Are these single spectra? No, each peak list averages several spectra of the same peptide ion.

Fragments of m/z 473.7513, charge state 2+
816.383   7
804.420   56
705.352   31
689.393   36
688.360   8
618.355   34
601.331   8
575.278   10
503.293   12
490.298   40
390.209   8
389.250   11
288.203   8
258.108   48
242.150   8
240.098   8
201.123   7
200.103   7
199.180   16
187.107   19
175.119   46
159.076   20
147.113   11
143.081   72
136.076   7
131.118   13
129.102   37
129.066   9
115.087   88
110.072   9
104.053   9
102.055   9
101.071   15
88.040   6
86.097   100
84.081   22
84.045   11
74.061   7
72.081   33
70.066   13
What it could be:
1. AADAQTTLR	99%
Monoisotopic mass: 945.4880 Da | Source protein: Thiosulfate transporter TsuA (tsuA, P33015) | Location: 276-284 | Protein's organism: Escherichia coli | Order not fixed by the main ion series: none
Peaks accounted for:
- 86.097: immonium L/I
- 115.087: a2+
- 143.081: b2+
- 804.420: y7+
- 258.108: b3+
- 175.119: y1+
- 490.298: y4+
- 689.393: y6+
- 618.355: y5+
- 101.071: immonium Q
- 84.045: immonium Q-NH3
- 389.250: y3+
- 601.331: y5-NH3+
- 240.098: b3-H2O+
- 288.203: y2+
- 74.061: immonium T
- 200.103: internal AQ
- 88.040: immonium D

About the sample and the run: The specimen is from Escherichia coli. How were the ions fragmented? By HCD.